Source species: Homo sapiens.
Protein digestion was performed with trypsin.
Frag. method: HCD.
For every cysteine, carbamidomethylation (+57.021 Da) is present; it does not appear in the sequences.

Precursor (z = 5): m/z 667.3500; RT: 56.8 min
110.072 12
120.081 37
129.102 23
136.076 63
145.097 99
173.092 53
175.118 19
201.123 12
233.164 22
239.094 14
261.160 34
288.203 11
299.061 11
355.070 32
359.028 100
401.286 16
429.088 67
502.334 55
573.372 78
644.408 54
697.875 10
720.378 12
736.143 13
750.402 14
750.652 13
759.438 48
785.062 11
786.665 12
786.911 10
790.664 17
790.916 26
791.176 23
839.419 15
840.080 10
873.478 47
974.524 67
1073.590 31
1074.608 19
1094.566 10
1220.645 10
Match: TAYGPN(+0.98)GMNKMVINHLEKLFVTNDAATILR
Assignment confidence: 0.50
Next best: TAYGPNGMNKMVINHLEKLFVTNDAATILR isolated at M+1 (0.20); TAYGPNGMNKMVIN(+0.98)HLEKLFVTNDAATILR (0.10); TAYGPNGMN(+0.98)KMVINHLEKLFVTNDAATILR (0.10)
Species: Homo sapiens
Interpreted peaks, assuming the first: y1 (175.118); y2 (288.203); y3 (401.286); y4 (502.334); y5 (573.372); y6 (644.408); y7 (759.438); y8 (873.478); y9 (974.524); y10 (1073.590); b2 (173.092); a2 (145.097); int VT (201.123); int LF-CO (233.164); int LF (261.160); immonium H (110.072); immonium F (120.081); immonium Y (136.076)